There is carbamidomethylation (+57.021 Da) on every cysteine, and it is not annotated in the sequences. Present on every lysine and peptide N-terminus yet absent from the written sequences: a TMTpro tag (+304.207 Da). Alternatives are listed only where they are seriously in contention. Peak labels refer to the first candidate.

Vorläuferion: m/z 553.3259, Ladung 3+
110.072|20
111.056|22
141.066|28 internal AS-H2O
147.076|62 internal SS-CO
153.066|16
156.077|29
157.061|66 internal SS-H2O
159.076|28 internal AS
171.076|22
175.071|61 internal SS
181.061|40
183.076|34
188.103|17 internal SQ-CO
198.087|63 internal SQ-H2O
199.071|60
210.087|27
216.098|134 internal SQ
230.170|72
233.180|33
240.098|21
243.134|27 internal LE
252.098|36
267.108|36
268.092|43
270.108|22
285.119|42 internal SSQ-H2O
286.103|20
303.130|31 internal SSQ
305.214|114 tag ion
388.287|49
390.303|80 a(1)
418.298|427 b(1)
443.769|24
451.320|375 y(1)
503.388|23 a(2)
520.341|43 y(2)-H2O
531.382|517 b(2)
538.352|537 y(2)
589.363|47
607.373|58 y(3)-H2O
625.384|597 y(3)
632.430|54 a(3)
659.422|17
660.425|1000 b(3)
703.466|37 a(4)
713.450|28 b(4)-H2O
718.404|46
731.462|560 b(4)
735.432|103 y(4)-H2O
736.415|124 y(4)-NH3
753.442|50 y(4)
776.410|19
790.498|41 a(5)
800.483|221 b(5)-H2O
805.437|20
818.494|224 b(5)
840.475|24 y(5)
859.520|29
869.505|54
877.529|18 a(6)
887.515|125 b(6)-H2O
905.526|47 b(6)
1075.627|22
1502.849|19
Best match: LLEASSQSSK
Chance of being right: 99%
Modifications: only the fixed ones; Monoisotopic mass: 1656.9543 Da; Mass error: +0.9 ppm; Share of listed intensity explained: 87%; Backbone bonds with an ion: 9 of 9; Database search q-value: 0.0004; Protein match: Plectin isoform X1 (LOC103048428, A0A9F3QTW4); Location: 4472-4481; Residues the ladder does not order: none

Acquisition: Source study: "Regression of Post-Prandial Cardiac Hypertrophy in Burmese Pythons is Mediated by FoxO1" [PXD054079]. Organism(s): Python bivittatus. Sample details: material: heart ventricle tissue; mixed: pooled feeding timepoints (TMT multiplex). Digestion: trypsin. The spectra were recorded on Q Exactive HF-X. Processing: isotope clusters collapsed and converted to charge 1; other peaks left as measured.